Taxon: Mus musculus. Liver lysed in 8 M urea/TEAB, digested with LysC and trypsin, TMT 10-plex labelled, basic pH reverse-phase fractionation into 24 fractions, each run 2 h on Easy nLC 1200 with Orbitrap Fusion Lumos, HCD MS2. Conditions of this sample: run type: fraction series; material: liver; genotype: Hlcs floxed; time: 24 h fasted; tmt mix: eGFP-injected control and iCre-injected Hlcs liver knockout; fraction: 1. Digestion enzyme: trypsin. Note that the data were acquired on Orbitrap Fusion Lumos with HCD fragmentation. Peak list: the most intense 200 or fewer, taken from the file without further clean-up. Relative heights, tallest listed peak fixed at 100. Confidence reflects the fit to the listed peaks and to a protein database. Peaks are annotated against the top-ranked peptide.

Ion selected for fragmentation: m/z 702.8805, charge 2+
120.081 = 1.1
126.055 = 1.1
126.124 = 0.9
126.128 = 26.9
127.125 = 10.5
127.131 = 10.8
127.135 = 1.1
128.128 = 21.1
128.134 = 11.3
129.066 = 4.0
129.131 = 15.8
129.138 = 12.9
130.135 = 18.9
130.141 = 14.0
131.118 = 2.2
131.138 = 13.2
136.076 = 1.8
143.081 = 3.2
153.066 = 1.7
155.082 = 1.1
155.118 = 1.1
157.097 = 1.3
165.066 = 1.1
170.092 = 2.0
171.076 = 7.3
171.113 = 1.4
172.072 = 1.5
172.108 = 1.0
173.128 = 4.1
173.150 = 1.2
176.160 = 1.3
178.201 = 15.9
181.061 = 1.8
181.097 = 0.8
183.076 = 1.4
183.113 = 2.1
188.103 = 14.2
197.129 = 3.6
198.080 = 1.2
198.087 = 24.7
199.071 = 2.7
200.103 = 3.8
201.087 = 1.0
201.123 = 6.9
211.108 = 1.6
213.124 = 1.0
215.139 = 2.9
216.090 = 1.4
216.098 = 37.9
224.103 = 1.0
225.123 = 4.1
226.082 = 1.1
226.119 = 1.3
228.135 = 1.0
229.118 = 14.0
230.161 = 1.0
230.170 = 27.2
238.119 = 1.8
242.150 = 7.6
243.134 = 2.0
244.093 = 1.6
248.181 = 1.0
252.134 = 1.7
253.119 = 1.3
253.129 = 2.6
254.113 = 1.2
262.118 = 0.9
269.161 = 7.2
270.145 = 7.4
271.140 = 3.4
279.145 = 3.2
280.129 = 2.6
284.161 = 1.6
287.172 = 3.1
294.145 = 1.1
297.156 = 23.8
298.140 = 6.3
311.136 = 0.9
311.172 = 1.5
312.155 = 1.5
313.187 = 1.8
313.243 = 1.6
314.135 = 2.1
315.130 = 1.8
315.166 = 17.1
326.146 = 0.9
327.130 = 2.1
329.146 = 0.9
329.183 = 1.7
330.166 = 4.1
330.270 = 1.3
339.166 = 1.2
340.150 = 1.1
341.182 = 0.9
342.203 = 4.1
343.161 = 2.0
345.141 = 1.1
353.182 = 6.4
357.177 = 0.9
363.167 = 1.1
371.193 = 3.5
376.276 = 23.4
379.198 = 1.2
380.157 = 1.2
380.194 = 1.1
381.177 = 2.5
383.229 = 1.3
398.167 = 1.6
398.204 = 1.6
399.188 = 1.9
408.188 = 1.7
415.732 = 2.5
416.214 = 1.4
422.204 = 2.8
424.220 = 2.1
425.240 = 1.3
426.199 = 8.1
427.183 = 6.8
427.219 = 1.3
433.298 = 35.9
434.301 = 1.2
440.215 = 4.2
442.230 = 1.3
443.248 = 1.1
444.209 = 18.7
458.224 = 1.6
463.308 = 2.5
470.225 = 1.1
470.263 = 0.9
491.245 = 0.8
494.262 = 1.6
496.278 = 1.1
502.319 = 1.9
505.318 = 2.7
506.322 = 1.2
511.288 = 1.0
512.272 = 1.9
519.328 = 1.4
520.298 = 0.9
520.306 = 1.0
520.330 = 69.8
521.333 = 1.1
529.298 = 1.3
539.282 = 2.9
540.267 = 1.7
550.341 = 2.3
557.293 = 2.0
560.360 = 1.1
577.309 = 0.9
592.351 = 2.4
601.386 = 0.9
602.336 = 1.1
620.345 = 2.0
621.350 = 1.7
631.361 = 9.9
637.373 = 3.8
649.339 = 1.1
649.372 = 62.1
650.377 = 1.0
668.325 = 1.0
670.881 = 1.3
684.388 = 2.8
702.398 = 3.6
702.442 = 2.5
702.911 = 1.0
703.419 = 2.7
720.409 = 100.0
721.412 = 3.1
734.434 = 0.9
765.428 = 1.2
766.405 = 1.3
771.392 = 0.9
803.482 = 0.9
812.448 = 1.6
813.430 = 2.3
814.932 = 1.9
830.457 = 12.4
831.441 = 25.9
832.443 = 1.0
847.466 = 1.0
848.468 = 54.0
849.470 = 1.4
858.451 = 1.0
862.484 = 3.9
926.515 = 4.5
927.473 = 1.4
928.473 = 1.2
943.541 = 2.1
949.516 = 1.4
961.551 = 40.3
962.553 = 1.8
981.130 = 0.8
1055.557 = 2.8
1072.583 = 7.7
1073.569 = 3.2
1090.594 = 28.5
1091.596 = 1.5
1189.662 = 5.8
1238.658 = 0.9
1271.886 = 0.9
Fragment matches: {"376.28": "y1 +K[TMT6plex]", "433.30": "y2 +G", "520.33": "y3 +S", "649.37": "y4 +E", "720.41": "y5 +A", "848.47": "y6 +Q", "961.55": "y7 +L", "1090.59": "y8 +E", "1189.66": "y9 +V", "216.10": "b2 +NT", "315.17": "b3 +V", "444.21": "b4 +E", "557.29": "b5 +L", "502.32": "y3-H2O", "631.36": "y4-H2O", "830.46": "y6-H2O", "831.44": "y6-NH3", "415.73": "y6-H2O^2+", "943.54": "y7-H2O", "1072.58": "y8-H2O", "1073.57": "y8-NH3", "198.09": "b2-H2O", "199.07": "b2-NH3", "297.16": "b3-H2O", "298.14": "b3-NH3", "426.20": "b4-H2O", "427.18": "b4-NH3", "539.28": "b5-H2O", "540.27": "b5-NH3", "668.33": "b6-NH3", "188.10": "a2", "287.17": "a3", "416.21": "a4", "529.30": "a5", "172.11": "int(QA-CO)", "173.13": "int(TV-CO)", "183.08": "int(AE-H2O)", "183.11": "int(TV-H2O)", "200.10": "int(QA)", "201.09": "int(AE)", "201.12": "int(TV)", "211.11": "int(VE-H2O)", "215.14": "int(EL-CO)", "225.12": "int(EL-H2O)", "229.12": "int(VE)", "242.15": "int(LQ)", "243.13": "int(EL)", "311.14": "int(QAE-H2O)", "312.16": "int(TVE-H2O)", "313.19": "int(LQA)", "329.15": "int(QAE)", "330.17": "int(TVE)", "342.20": "int(VEL)", "345.14": "int(AESG)", "353.18": "int(ELQ-H2O)", "371.19": "int(ELQ)", "442.23": "int(ELQA)", "443.25": "int(TVEL)", "470.26": "int(VELQ)", "230.17": "tag ion", "126.12": "reporter", "126.13": "reporter", "127.13": "reporter", "127.13": "reporter", "127.14": "reporter", "128.13": "reporter", "128.13": "reporter", "129.13": "reporter", "129.14": "reporter", "130.14": "reporter", "130.14": "reporter", "131.14": "reporter", "434.30": "y2 isotope", "521.33": "y3 isotope", "650.38": "y4 isotope", "721.41": "y5 isotope", "832.44": "y6-NH3 isotope", "849.47": "y6 isotope", "962.55": "y7 isotope", "1091.60": "y8 isotope"}
Call: NTVELQAESGK[TMT6plex] [almost certain]
Molecular formula: C56[13C]4H102N15[15N]O22
Calculated monoisotopic mass: 1403.7459 Da
Precursor error: +0.4 ppm
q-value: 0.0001
Organism: Mus musculus
Measured neutral mass: 1403.746 Da